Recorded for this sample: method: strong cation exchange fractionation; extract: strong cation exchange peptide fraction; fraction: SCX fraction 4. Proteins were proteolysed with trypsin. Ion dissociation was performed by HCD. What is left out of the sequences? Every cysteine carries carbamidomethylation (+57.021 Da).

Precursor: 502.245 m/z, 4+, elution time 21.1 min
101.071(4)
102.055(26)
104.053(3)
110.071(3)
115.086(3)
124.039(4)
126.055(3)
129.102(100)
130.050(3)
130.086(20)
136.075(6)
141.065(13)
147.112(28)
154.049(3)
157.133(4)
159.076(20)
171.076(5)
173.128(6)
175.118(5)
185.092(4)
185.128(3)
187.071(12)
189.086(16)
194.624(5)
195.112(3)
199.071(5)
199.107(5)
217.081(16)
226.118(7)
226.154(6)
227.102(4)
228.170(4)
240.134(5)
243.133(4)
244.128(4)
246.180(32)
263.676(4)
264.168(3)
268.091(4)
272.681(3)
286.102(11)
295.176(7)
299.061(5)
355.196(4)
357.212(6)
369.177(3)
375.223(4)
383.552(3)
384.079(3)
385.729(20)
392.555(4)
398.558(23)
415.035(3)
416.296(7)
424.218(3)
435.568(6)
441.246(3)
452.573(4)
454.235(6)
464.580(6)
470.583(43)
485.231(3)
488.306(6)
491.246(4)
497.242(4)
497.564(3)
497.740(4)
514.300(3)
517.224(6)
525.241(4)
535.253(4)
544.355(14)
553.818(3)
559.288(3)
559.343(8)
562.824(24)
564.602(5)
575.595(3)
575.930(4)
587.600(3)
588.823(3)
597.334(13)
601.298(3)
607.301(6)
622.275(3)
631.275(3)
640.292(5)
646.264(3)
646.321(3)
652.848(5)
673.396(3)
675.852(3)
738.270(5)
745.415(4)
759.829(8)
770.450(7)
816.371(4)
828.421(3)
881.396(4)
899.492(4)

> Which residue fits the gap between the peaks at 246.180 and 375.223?
The difference is 129.043, which corresponds to glutamate (E), residue mass 129.043.

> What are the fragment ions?
102.06	imm(E)
129.10	y1-H2O
130.09	y1-NH3
147.11	y1
159.08	a2
187.07	b2
228.17	y2-H2O
246.18	y2
357.21	y3-H2O
375.22	y3
454.24	y12+++
488.31	y4
497.74	precursor-H2O++++
517.22	b5
559.29	y10++
559.34	y5
564.60	y15+++
587.60	b16+++
607.30	y16+++
622.28	b11-H2O++
631.28	b11++
646.26	b6
759.83	b14++
816.37	b15++

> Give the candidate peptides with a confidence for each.
GEKSDEDKDKEGEALEVK - secure

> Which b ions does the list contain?
b2, b5, b6, b11, b14, b15 and b16.